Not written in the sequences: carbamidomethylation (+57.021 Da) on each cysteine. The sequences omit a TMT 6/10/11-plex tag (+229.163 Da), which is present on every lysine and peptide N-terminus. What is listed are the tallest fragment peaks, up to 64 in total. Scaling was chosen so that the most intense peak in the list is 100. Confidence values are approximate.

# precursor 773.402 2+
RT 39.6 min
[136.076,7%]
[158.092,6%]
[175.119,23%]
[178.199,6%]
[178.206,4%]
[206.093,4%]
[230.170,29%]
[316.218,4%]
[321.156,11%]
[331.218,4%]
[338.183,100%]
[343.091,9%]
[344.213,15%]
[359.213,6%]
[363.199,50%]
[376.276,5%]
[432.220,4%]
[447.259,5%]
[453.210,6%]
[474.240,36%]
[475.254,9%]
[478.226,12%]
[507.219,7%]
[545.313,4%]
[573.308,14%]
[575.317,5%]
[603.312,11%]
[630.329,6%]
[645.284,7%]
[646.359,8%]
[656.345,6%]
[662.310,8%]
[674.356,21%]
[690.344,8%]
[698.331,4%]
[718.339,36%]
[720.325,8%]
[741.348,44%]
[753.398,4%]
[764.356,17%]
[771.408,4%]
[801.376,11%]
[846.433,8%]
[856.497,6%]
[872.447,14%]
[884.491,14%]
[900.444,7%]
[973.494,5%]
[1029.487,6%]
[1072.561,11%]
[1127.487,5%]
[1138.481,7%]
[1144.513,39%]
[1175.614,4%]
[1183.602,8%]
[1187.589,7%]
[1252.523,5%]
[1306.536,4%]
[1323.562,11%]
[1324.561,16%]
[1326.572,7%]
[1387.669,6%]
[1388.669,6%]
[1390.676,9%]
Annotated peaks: 175.119 (y1 +R), 363.199 (y3 +ST), 478.226 (y4 +D), 662.310 (y6 +PS), 872.447 (y8 +PI), 973.494 (y9 +T), 1072.561 (y10 +V), 1187.589 (y11 +D), 359.213 (b1 +E), 474.240 (b2 +D), 573.308 (b3 +V), 674.356 (b4 +T), 771.408 (b5 +P), 884.491 (b6 +I), 1183.602 (b9 +PSD), 158.092 (y1-NH3), 645.284 (y6-NH3), 656.345 (b4-H2O), 753.398 (b5-H2O), 331.218 (a1), 545.313 (a3), 646.359 (a4), 856.497 (a6), 230.170 (whole tag)
Plausible peptides:
- EDVTPIPSDSTR (prob. 99%)
Modifications: only the fixed ones
Chemical formula: C62[13C]4H109N16[15N]O25
Monoisotopic mass: 1544.7885 Da
Explained intensity: 39%
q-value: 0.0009
Organism: Mus musculus
Precursor neutral mass: 1544.789 Da
Cleavage: one end was not made by the enzyme
Order not fixed by the main ion series: P7-S8, S10-T11

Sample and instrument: The sample was obtained from Mus musculus. Recorded for this sample: run type: fraction series; material: liver; genotype: Hlcs floxed; time: 24 h fasted; tmt mix: eGFP-injected control and iCre-injected Hlcs liver knockout; fraction: 3. Enzyme: trypsin. Measured on Orbitrap Fusion Lumos (HCD).